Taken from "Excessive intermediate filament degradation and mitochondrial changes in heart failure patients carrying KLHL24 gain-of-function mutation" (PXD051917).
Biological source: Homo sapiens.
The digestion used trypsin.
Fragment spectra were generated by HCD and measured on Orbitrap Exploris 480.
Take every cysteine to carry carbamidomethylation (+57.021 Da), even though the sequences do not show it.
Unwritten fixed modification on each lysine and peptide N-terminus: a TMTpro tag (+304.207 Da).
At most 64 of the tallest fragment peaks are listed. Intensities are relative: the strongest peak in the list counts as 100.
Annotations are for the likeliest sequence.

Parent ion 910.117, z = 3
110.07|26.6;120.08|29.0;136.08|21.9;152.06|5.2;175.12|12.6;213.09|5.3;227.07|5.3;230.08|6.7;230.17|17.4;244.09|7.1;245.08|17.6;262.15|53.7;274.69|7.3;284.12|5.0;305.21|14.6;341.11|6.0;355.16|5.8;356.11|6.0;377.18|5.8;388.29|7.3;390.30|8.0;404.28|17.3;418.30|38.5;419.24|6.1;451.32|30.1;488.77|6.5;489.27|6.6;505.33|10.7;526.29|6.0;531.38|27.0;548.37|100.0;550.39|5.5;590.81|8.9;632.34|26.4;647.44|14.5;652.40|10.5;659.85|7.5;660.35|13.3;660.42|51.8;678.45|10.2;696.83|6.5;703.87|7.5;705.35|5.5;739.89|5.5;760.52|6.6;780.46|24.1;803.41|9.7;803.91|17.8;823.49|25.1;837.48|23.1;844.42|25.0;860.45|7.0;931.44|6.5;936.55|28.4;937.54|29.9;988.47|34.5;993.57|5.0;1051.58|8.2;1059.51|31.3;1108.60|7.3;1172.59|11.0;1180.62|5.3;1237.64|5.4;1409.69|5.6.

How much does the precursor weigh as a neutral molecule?
2727.329 Da, where the mass equals 3 times (m/z − 1.00728).

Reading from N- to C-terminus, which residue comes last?
The residue is arginine (R).

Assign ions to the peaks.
{"120.08": "Imm-F", "136.08": "Imm-Y", "175.12": "y1", "213.09": "int(PD)", "230.08": "int(ND)", "244.09": "int(NE)", "262.15": "y2", "284.12": "int(PDA)", "305.21": "cleaved tag", "355.16": "int(PDAA)", "377.18": "y3", "390.30": "a1", "418.30": "b1", "531.38": "b2", "632.34": "y6", "660.42": "b3", "823.49": "b4", "844.42": "y8", "931.44": "y9", "937.54": "b5", "988.47": "y10", "1051.58": "b6", "1059.51": "y11", "1172.59": "y12", "1180.62": "b7", "1409.69": "b9"}

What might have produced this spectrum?
ILEYNNENDFLAGSPDAAIDSR
Reliability: 0.99
Probable co-eluting peptide: VTFQGVGDEEDEDEIIVPK (3+), giving y1 451.32, b2 505.33, y2 548.37, y3 647.44, b3 652.40, y4 760.52, b4 780.46, b5 837.48, b6 936.55, b7 993.57, b8 1108.60, b9 1237.64